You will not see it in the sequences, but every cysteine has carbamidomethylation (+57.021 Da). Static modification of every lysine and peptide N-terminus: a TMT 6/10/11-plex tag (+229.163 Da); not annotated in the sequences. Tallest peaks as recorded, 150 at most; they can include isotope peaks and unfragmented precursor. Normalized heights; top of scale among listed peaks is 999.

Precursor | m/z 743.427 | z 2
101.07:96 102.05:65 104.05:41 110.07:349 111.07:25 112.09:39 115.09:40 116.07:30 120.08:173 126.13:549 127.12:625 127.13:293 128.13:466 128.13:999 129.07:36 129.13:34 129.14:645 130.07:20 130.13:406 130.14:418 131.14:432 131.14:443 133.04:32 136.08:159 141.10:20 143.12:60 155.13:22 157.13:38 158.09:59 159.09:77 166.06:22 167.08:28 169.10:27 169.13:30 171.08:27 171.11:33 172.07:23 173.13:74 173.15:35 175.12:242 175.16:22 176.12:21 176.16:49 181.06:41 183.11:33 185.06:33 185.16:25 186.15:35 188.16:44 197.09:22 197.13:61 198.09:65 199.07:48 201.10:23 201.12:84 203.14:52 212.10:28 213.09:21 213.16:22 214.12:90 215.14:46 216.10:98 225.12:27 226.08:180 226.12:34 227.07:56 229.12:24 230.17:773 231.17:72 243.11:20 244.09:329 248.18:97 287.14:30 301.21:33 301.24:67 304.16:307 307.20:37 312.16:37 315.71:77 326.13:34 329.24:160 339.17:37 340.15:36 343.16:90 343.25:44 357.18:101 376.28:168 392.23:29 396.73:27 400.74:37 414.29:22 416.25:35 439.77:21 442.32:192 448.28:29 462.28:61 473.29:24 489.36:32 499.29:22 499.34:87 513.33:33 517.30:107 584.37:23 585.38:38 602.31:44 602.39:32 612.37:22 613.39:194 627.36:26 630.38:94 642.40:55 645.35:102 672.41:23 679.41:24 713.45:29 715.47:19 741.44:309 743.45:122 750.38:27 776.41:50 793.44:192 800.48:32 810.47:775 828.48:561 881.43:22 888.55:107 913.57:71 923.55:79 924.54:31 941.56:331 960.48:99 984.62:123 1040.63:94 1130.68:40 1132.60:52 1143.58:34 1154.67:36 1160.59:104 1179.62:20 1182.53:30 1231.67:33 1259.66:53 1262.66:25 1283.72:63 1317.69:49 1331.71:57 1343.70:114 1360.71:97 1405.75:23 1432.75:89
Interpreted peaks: 203.14 (y2 +LA), 329.24 (b1 +V), 442.32 (b2 +I), 499.34 (b3 +G), 613.39 (b4 +N), 741.44 (b5 +Q), 828.48 (b6 +S), 941.56 (b7 +L), 1040.63 (b8 +V), 1154.67 (b9 +N), 1283.72 (b10 +E), 810.47 (b6-H2O), 923.55 (b7-H2O), 924.54 (b7-NH3), 301.24 (a1), 713.45 (a5), 800.48 (a6), 913.57 (a7), 339.17 (internal NEL-H2O), 343.16 (internal VNE), 357.18 (internal NEL), 101.07 (Imm-Q), 102.05 (Imm-E), 230.17 (whole tag), 126.13 (reporter ion), 127.12 (reporter ion), 127.13 (reporter ion), 128.13 (reporter ion), 128.13 (reporter ion), 129.13 (reporter ion), 129.14 (reporter ion), 130.13 (reporter ion), 130.14 (reporter ion), 131.14 (reporter ion), 131.14 (reporter ion), 231.17 (whole tag isotope)
Proposed peptide: VIGNQSLVNELA
Conf.: 0.99
Next best: none in contention
Matched intensity: 59%; Bond coverage: 10 of 11; Protein: Delta(3,5)-Delta(2,4)-dienoyl-CoA isomerase, mitochondrial (ECH1, Q13011); Stretches of unproven order: L11-A12

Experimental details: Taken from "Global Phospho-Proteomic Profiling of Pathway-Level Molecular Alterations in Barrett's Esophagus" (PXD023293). Origin (species): Homo sapiens. Conditions of this sample: material: esophageal biopsy; multiplexed: Barrett's esophagus, paired adjacent normal and non-Barrett's control biopsies. The digest was prepared with trypsin. Which instrument? Q Exactive HF-X. Fragment m/z values are singly charged equivalents where a charge could be assigned, and as recorded otherwise.